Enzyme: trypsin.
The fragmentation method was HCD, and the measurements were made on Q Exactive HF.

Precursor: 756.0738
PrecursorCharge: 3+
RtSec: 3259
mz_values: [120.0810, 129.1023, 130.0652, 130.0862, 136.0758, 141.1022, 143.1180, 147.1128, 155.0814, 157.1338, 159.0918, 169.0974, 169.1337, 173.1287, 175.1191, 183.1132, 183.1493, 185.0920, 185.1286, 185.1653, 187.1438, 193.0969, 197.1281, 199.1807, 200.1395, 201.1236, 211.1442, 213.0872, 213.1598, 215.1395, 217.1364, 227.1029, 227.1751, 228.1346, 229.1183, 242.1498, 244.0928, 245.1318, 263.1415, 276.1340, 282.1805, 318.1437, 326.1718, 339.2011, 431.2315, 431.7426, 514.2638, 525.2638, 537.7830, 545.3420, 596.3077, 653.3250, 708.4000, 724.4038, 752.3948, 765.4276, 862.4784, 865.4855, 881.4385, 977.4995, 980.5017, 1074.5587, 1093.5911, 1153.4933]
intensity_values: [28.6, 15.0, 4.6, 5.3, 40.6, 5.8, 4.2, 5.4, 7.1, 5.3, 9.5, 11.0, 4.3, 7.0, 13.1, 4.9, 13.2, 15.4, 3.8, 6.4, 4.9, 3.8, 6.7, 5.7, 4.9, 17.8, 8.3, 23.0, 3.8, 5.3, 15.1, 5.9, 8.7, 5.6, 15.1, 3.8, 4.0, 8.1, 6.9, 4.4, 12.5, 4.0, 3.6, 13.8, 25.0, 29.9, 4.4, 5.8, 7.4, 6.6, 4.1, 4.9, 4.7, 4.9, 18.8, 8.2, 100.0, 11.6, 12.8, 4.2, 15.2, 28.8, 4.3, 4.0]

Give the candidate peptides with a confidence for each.
- VEPIQGEAGVIVPDPGYLTGVR	near certain, 99%

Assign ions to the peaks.
- imm. Y, 136.0758
- int(PG), 155.0814
- int(VP-CO), 169.1337
- y1, 175.1191
- int(PI-CO), 183.1493
- int(PD-CO), 185.0920
- int(VI-CO), 185.1653
- int(LT-CO), 187.1438
- int(VP), 197.1281
- a2, 201.1236
- int(PI), 211.1442
- int(PD), 213.0872
- int(VI), 213.1598
- int(LT), 215.1395
- int(EP), 227.1029
- int(AGV), 228.1346
- b2, 229.1183
- int(IQ), 242.1498
- int(PGY), 318.1437
- b3, 326.1718
- int(PIQ), 339.2011
- int(PGYL), 431.2315
- y8^2+, 431.7426
- int(PIQGE), 525.2638
- y10^2+, 537.7830
- y5, 545.3420
- int(PIQGEA), 596.3077
- y6, 708.4000
- y7, 765.4276
- y8, 862.4784
- b9, 881.4385
- y9, 977.4995
- b10, 980.5017
- y10, 1074.5587
- b11, 1093.5911

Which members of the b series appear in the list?
b2, b3, b9, b10 and b11.

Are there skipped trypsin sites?
None.